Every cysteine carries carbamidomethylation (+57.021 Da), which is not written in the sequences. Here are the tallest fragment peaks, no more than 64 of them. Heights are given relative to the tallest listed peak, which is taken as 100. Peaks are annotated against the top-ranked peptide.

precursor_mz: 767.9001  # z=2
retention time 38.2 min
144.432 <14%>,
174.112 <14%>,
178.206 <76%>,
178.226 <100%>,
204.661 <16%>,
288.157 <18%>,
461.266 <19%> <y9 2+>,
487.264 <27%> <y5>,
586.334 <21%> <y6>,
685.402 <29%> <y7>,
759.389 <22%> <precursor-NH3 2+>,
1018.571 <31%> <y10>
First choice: K(+114.04)NCPHVVVGTPGR, very likely, 90%
PTMs: a diglycine remnant of ubiquitin on K1
Molecular formula: C64H107N23O19S
Monoisotopic mass: 1533.7834 Da
Mass error: +1.4 ppm
Intensity explained: 39%
Bonds covered: 5 of 12
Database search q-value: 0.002
Source protein: ATP-dependent RNA helicase DDX39A (DDX39A, O00148)
Residues whose order the peaks leave open: K1-C3, H5-V6, G9-R13

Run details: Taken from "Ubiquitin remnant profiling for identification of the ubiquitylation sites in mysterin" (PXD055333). Sampled organism(s): Homo sapiens. Recorded for this sample: strain: HEK293T; material: cells; genotype: mysterin RING finger mutant (H4014N) overexpression; extract: K-ε-GG ubiquitin remnant peptide enrichment. Digest: trypsin. Setup: Orbitrap Fusion Lumos, HCD.